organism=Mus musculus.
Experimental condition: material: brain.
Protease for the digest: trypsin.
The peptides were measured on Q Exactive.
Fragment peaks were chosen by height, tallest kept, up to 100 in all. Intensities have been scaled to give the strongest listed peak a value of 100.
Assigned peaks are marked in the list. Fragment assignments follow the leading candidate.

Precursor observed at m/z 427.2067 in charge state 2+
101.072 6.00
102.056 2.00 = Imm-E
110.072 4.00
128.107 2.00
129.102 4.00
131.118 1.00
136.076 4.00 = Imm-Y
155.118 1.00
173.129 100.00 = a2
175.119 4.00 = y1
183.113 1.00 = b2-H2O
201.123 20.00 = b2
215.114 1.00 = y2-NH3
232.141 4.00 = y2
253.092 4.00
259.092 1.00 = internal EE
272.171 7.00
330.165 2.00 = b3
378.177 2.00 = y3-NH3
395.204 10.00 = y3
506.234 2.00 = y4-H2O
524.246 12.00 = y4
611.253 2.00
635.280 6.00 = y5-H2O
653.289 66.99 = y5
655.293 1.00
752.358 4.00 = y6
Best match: TVEEYGR (confidence 0.99)
Elemental formula: C36H56N10O14 | Calculated monoisotopic mass: 852.3977 Da | Error: +1.3 ppm | Share of listed intensity explained: 88% | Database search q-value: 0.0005 | Source protein: Spectrin beta chain, erythrocytic (Sptb, P15508) | Neutral mass: 852.399 Da | Stretches of unproven order: none